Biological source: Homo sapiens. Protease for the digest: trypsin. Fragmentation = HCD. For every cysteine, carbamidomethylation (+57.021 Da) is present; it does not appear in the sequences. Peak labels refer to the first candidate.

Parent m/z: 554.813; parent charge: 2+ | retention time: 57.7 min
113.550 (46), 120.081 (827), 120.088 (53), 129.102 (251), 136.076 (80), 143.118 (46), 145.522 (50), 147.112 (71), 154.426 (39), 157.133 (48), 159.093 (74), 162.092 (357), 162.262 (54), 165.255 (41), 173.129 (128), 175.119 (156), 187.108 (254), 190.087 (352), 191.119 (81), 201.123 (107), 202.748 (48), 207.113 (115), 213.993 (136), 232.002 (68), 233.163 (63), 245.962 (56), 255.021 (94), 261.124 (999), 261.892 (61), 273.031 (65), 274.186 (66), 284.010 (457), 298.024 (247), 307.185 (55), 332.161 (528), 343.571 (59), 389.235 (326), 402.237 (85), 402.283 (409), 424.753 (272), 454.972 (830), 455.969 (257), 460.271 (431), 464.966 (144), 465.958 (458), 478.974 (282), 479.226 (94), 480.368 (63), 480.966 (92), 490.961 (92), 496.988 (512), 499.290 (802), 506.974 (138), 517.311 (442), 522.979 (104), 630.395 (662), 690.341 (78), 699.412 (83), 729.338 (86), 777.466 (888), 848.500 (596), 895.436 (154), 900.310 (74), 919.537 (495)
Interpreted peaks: 175.12 = y(1) +R, 274.19 = y(2) +V, 402.28 = y(3) +K, 517.31 = y(4) +D, 630.40 = y(5) +I, 777.47 = y(6) +F, 389.24 = y(6)++, 848.50 = y(7) +A, 424.75 = y(7)++, 919.54 = y(8) +A, 460.27 = y(8)++, 190.09 = b(1) +[+42.0106]-F, 261.12 = b(2) +A, 332.16 = b(3) +A, 479.23 = b(4) +F, 307.19 = y(5)-NH3++, 162.09 = a(1), 120.08 = immonium F
Top hit: [+42.0106]-FAAFIDKVR, 0.99
Theoretical neutral mass: 1107.6077 Da
Explained intensity: 52%
Bonds covered: 8 of 8
Order not shown by the fragments: none